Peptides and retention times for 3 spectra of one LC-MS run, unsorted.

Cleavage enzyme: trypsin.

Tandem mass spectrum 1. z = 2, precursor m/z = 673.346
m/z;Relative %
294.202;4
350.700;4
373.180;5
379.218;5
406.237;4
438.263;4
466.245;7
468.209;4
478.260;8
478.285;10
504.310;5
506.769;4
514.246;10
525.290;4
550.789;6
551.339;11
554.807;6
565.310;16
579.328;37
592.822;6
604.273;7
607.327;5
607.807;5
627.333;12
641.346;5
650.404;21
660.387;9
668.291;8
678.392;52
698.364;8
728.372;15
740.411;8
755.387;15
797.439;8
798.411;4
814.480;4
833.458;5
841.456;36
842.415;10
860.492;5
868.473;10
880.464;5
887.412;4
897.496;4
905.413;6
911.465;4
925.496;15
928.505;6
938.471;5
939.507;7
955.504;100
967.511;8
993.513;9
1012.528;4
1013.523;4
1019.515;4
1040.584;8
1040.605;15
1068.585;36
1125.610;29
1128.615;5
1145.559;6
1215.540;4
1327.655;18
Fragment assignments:
y6 668.291
y11 1145.559
b6 579.328
b7 678.392
b8 841.456
b9 955.504
b9(2+) 478.260
b10 1068.585
b11 1125.610
b7-H2O 660.387
b9-NH3 938.471
a7 650.404
internal-HVYN 514.246
Top hit: LSGALHVYNLGSD, probability 95%
Retention time: 10.8 min

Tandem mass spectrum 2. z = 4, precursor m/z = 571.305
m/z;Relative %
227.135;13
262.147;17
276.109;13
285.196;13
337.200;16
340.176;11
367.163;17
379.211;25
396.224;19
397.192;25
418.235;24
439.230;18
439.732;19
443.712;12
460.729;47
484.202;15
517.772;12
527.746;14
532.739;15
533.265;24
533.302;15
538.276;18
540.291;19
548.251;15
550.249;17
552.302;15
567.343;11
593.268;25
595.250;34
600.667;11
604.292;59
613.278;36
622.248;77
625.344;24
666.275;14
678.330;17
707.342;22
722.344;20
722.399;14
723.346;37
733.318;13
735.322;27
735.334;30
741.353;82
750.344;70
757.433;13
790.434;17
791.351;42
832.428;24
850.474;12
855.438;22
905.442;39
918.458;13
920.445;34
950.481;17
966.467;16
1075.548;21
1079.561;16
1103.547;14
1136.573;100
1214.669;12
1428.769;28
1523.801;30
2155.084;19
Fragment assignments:
y4 418.235
y5 533.265
y6 604.292
y7 741.353
y10 1079.561
y11 1136.573
b5 613.278
b6 750.344
b8 920.445
b8(2+) 460.729
b13 1428.769
y7-H2O 723.346
b6-NH3 733.318
b6-NH3(2+) 367.163
b14-H2O 1523.801
a6 722.344
internal-QLH 379.211
internal-LGPQ 396.224
internal-PEEEH 622.248
internal-PEEEHL 735.334
Top hit: KPEEEHLGILGPQLHADVGDK, probability 99%
Retention time: 9.3 min

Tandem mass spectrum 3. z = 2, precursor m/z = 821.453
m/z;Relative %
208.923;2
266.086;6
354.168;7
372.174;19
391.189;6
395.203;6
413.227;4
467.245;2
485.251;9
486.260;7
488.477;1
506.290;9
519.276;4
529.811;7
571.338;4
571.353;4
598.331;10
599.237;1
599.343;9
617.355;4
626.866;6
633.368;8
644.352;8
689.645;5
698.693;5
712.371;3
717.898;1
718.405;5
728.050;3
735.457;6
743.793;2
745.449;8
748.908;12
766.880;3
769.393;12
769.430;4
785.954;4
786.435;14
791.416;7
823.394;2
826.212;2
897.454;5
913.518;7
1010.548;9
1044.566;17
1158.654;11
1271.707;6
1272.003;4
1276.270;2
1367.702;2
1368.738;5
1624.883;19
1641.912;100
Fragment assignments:
y3 391.189
y4 519.276
y6 745.449
y9 1044.566
b3 372.174
b4 485.251
b5 598.331
b6 712.371
b7 769.393
b8 897.454
b9 1010.548
y11-H2O(2+) 626.866
b4-H2O 467.245
b11-H2O(2+) 617.355
Top hit: AHYILNGQILKDEK, probability 98%
Retention time: 8.2 min